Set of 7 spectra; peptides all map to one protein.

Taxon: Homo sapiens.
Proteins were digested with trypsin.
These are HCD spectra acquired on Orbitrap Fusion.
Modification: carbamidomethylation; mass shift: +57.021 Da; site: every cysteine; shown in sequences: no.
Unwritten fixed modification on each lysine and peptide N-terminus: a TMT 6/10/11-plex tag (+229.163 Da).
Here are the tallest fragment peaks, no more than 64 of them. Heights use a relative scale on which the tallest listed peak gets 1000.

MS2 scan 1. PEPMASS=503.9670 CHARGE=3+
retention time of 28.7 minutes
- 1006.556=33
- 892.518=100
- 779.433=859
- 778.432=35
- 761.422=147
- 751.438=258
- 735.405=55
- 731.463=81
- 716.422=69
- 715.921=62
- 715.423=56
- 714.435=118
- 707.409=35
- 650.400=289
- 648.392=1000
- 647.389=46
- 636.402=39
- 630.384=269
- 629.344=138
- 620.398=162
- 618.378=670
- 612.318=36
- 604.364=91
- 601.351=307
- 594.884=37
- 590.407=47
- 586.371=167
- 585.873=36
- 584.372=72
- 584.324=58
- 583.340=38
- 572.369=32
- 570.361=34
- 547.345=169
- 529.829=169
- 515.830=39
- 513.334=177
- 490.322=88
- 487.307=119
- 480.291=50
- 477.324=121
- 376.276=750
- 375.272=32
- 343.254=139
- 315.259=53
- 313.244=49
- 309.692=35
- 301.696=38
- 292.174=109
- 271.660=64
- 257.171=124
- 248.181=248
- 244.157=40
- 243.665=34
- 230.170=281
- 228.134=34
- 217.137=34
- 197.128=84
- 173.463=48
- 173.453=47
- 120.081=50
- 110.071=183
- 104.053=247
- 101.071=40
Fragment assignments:
376.276 → y1
618.378 → y3
309.692 → y3++
731.463 → y4
584.324 → y8++
343.254 → b1
490.322 → b2
547.345 → b3
648.392 → b4
779.433 → b5
892.518 → b6
1006.556 → b7
487.307 → y2-NH3
244.157 → y2-NH3++
601.351 → y3-NH3
714.435 → y4-NH3
630.384 → b4-H2O
761.422 → b5-H2O
315.259 → a1
620.398 → a4
751.438 → a5
228.134 → int. IN
101.071 → imm. Q
104.053 → imm. M
120.081 → imm. F
230.170 → intact tag
First choice: IFGTMINQK (prob. 0.99)

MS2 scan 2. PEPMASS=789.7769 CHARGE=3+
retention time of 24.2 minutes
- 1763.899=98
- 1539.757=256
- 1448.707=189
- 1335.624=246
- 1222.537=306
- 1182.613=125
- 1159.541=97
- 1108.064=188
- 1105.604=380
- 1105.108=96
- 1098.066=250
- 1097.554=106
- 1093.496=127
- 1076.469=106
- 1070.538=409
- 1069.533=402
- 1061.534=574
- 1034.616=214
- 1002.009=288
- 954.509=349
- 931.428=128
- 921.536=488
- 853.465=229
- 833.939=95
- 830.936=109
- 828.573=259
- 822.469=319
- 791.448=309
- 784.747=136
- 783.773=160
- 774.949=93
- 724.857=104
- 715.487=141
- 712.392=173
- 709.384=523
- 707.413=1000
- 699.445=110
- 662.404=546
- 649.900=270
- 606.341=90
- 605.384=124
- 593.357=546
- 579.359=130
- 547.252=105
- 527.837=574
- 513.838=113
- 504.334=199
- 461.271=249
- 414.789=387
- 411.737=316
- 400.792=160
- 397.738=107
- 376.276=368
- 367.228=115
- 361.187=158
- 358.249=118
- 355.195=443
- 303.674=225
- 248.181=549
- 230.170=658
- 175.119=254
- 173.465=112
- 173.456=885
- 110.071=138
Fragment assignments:
376.276 → y1
504.334 → y2
605.384 → y3
662.404 → y4
791.448 → y5
954.509 → y6
1069.533 → y7
1182.613 → y8
1539.757 → y11
715.487 → b2
358.249 → b2++
828.573 → b3
414.789 → b3++
527.837 → b5++
593.357 → b6++
649.900 → b7++
707.413 → b8++
853.465 → b10++
783.773 → prec-H2O+++
230.170 → intact tag
1070.538 → y7 M+1
First choice: QKIPEMIDYEGTQK (prob. 0.99)

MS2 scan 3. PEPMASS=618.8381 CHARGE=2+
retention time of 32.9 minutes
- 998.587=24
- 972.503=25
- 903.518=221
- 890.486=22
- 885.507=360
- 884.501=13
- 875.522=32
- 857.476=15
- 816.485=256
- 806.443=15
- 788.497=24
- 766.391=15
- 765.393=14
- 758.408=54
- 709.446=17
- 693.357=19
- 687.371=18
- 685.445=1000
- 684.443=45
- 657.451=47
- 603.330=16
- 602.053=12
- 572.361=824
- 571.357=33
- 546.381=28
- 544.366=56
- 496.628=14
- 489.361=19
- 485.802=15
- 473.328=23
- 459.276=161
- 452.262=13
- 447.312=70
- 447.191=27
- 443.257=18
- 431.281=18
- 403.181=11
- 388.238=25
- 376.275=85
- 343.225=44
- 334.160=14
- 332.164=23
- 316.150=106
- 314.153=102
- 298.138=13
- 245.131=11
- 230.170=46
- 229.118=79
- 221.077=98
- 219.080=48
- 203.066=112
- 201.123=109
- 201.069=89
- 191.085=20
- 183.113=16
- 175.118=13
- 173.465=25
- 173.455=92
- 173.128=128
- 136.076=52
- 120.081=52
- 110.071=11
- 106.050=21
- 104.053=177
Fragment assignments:
106.050 → y1
221.077 → y2
334.160 → y3
388.238 → b2
459.276 → b3
572.361 → b4
685.445 → b5
816.485 → b6
903.518 → b7
203.066 → y2-H2O
316.150 → y3-H2O
403.181 → y4-H2O
885.507 → b7-H2O
998.587 → b8-H2O
431.281 → a3
544.366 → a4
657.451 → a5
875.522 → a7
173.128 → int. SL-CO
183.113 → int. SL-H2O
191.085 → int. MS-CO
201.069 → int. MS-H2O
201.123 → int. SL
219.080 → int. MS
229.118 → int. LD
245.131 → int. LM
314.153 → int. LMS-H2O
332.164 → int. LMS
447.191 → int. MSLD
104.053 → imm. M
230.170 → intact tag
First choice: GTALLMSLDS (prob. 0.99)

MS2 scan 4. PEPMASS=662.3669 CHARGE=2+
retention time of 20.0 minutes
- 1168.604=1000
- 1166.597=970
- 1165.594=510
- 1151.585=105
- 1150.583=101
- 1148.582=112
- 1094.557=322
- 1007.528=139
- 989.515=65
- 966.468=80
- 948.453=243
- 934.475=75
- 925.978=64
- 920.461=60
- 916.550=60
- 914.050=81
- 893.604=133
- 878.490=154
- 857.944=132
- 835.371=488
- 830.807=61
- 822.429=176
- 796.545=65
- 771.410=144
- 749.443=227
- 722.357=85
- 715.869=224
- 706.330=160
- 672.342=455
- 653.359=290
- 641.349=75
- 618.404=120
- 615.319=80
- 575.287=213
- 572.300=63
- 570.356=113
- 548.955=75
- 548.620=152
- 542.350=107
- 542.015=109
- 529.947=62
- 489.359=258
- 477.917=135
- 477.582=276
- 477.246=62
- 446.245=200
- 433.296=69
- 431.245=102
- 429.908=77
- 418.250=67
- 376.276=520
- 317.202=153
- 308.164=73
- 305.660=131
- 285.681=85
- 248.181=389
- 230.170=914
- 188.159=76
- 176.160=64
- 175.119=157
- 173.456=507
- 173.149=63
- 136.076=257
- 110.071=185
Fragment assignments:
376.276 → y1
489.359 → y2
618.404 → y3
749.443 → y4
878.490 → y5
1007.528 → y6
317.202 → b1
446.245 → b2
575.287 → b3
706.330 → b4
835.371 → b5
948.453 → b6
989.515 → y6-H2O
418.250 → a2
920.461 → a6
653.359 → prec-H2O++
230.170 → intact tag
First choice: SEEMELK (prob. 0.99)

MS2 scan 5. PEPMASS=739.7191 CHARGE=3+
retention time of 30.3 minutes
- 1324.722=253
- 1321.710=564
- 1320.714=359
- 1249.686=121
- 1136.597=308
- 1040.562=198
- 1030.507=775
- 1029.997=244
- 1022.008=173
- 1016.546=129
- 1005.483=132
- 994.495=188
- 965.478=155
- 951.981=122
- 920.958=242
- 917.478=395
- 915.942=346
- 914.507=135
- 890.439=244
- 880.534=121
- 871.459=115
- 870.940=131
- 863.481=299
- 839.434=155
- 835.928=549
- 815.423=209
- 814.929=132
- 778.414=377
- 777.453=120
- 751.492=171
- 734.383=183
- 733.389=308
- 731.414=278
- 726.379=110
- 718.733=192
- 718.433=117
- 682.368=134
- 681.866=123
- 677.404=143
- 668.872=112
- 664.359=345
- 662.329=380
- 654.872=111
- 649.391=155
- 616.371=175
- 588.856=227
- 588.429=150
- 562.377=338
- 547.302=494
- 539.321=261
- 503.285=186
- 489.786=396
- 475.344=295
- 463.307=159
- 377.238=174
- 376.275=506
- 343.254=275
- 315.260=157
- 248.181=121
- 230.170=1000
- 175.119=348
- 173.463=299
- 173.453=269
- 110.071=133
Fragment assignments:
175.119 → y1
547.302 → y4
662.329 → y5
890.439 → y7
681.866 → y9++
839.434 → y11++
920.958 → y12++
377.238 → b1
726.379 → b3
664.359 → b6++
778.414 → b8++
835.928 → b9++
915.942 → b10++
965.478 → b11++
230.170 → intact tag
682.368 → y9++ M+1
First choice: FYWEKDLDDCVIR (prob. 0.99)
Likely also present: ICIWDVSK/2 at m/z 739.93, with y1 376.275, y2 463.307, b2 503.285, y3 562.377, b3 616.371, y4 677.404, y5 863.481, b5 917.478, b6 1016.546, y7 1136.597

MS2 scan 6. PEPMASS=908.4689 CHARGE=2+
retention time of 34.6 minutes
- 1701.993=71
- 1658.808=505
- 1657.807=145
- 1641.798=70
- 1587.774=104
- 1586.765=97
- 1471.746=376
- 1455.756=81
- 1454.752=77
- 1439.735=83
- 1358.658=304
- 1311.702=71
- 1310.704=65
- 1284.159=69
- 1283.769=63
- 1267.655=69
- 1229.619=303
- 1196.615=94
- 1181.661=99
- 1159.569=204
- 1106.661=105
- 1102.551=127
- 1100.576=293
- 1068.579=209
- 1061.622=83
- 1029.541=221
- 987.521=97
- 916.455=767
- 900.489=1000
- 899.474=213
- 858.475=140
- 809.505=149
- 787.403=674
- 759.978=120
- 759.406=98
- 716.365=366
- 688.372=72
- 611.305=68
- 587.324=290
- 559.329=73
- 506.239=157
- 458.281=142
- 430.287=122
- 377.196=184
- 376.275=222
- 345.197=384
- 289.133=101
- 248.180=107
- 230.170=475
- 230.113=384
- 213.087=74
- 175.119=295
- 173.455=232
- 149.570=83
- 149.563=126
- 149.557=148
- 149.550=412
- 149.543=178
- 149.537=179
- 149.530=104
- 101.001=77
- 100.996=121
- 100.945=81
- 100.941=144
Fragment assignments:
175.119 → y1
377.196 → y3
506.239 → y4
916.455 → y8
1029.541 → y9
1100.576 → y10
1229.619 → y11
1358.658 → y12
1471.746 → y13
345.197 → b1
458.281 → b2
587.324 → b3
716.365 → b4
787.403 → b5
900.489 → b6
1068.579 → b8
1181.661 → b9
1310.704 → b10
1439.735 → b11
289.133 → y2-NH3
430.287 → a2
559.329 → a3
688.372 → a4
759.406 → a5
899.474 → prec-H2O++
611.305 → int. PALEEA
230.170 → intact tag
1311.702 → b10 M+1
First choice: DLEEALPALEEAMR (prob. 0.99)

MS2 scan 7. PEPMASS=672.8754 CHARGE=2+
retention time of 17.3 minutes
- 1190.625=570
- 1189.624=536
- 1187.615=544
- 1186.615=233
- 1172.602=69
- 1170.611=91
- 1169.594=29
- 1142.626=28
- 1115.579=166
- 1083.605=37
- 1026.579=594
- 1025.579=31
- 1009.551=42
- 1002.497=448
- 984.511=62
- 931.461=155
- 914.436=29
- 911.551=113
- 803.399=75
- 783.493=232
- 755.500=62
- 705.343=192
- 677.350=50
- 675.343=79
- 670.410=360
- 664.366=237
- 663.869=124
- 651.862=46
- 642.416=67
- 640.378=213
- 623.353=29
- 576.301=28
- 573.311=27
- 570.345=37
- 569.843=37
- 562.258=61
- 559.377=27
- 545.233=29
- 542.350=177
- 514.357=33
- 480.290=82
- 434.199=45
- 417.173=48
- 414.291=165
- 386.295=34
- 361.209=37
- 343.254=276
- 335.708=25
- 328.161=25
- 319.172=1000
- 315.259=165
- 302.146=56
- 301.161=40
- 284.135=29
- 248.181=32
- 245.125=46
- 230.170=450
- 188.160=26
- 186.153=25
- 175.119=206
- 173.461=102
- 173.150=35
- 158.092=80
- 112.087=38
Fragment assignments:
175.119 → y1
319.172 → y3
434.199 → y4
562.258 → y5
675.343 → y6
803.399 → y7
931.461 → y8
1002.497 → y9
343.254 → b1
414.291 → b2
542.350 → b3
670.410 → b4
783.493 → b5
911.551 → b6
1026.579 → b7
1083.605 → b8
158.092 → y1-NH3
245.125 → y2-NH3
301.161 → y3-H2O
302.146 → y3-NH3
417.173 → y4-NH3
545.233 → y5-NH3
914.436 → y8-NH3
1009.551 → b7-NH3
315.259 → a1
386.295 → a2
514.357 → a3
642.416 → a4
755.500 → a5
663.869 → prec-H2O++
664.366 → prec-NH3++
328.161 → int. AQQ
112.087 → imm. R-NH3
230.170 → intact tag
First choice: LAQQIQDGSR (prob. 0.99)

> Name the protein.
Dynein axonemal heavy chain 2 (DNAH2, Q9P225).